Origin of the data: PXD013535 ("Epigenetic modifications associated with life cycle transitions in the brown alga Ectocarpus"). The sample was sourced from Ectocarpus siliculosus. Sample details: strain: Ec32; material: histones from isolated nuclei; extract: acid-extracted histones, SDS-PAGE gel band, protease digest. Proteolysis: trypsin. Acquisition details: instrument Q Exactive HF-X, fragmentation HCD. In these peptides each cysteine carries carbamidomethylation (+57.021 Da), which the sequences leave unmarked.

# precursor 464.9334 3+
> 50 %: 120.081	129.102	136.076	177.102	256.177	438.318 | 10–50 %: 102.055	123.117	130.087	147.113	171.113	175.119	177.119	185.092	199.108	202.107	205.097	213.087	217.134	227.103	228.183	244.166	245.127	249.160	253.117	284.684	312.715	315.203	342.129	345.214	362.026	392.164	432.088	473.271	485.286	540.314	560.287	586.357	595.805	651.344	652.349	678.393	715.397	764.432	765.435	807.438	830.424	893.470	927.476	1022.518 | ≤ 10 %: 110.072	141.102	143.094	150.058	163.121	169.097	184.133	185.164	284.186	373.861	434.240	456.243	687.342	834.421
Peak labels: {"b2": 256.177, "b2-NH3^2": 120.081, "y1-H2O": 129.102, "y2": 244.166, "y1": 147.113, "y7": 830.424, "y1-NH3": 130.087, "b3^2": 177.119, "y3": 345.214, "y8": 927.476, "immonium E": 102.055, "y6": 715.397, "b6": 678.393, "y4": 473.271, "int PDE": 342.129, "y5": 586.357, "b7": 807.438, "a2": 228.183, "y4-NH3": 456.243}
Candidates:
- RVPLPDELQTPK: high
PTMs: none | Calculated mass: 1391.7773 Da | Backbone bonds with an ion: 10 of 11 | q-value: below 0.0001 | Organism: Ectocarpus siliculosus | Observed mass: 1391.778 Da